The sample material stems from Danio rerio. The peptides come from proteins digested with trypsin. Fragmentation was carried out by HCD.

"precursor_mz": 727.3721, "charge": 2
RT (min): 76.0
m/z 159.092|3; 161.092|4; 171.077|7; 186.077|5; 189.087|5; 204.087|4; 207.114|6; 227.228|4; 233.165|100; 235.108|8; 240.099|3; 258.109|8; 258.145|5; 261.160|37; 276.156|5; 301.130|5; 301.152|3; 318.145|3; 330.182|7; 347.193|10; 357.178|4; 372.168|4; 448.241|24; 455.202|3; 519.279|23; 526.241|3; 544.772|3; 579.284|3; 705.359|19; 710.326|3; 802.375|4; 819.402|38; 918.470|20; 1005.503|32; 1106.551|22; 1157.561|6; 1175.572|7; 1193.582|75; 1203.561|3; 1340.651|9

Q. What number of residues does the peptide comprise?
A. It has 13 residues.

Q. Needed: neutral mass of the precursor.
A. From (m/z − 1.00728) × 2 we get 1452.730 Da.

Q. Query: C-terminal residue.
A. Lysine (K)

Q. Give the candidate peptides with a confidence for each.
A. LFSTSVNWATAEK - near certain

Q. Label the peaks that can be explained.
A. 159.092 [imm(W)], 161.092 [internal ST-CO], 171.077 [internal ST-H2O], 189.087 [internal ST], 207.114 [internal FS-CO], 233.165 [a2], 235.108 [internal FS], 258.145 [y2-H2O], 261.160 [b2], 276.156 [y2], 301.130 [internal NW], 301.152 [internal SVN], 330.182 [b3-H2O], 347.193 [y3], 372.168 [internal NWA], 448.241 [y4], 519.279 [y5], 544.772 [y10-H2O++], 705.359 [y6], 802.375 [y7-NH3], 819.402 [y7], 918.470 [y8], 1005.503 [y9], 1106.551 [y10], 1175.572 [y11-H2O], 1193.582 [y11], 1340.651 [y12]

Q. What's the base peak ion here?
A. m/z 233.165 is assigned as a2, that is, the first 2 residues (LF), charge 1+, minus CO.

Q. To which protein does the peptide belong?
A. Uncharacterized protein isoform X1 (si:ch211-125e6.12, A0AC58GCV6), residues 39 to 51; number of other genes with the same peptide: 1.

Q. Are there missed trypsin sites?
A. No, none.